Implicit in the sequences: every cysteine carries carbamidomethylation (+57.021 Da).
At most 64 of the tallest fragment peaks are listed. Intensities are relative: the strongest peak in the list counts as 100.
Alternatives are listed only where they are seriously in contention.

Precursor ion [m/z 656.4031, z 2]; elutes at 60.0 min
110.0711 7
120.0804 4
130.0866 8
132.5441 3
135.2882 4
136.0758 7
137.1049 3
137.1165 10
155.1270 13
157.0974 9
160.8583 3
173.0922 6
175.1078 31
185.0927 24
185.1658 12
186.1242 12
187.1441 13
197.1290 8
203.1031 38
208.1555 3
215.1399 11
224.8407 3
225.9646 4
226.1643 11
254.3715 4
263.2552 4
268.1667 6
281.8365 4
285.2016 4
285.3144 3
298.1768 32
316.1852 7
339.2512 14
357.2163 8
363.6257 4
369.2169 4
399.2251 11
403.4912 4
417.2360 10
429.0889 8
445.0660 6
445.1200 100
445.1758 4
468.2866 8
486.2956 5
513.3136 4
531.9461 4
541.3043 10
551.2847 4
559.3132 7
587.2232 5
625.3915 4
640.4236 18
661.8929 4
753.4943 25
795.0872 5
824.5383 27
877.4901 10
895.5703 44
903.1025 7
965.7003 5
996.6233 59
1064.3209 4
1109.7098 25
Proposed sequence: TTLTAAITTVLAK(+8), 0.99
Molecular formula: C52[13C]6H106N12[15N]2O19
Calculated mass: 1310.7901 Da
Mass error: +1.2 ppm
Intensity explained: 61%
Bond coverage: 9 of 12
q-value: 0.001
Neutral mass: 1310.792 Da
Residues whose order the peaks leave open: T8-V10
Peak assignments: y1-H2O 137.1165, y1 155.1270, int TA 173.0922, a2 175.1078, b2-H2O 185.0927, int TL-CO 187.1441, int TL-H2O 197.1290, b2 203.1031, y2-H2O 208.1555, int TL 215.1399, y2 226.1643, b3-H2O 298.1768, b3 316.1852, y3 339.2512, int LTAA 357.2163, b4-H2O 399.2251, b4 417.2360, b6-H2O 541.3043, b6 559.3132, y6 640.4236, y7 753.4943, y8 824.5383, y9 895.5703, y10 996.6233, y11 1109.7098

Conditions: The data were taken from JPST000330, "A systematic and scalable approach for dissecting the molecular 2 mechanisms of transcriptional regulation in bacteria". Sample species: Escherichia coli. Peptides were produced with trypsin as the protease. Spectra were recorded on LTQ Orbitrap Elite using HCD fragmentation.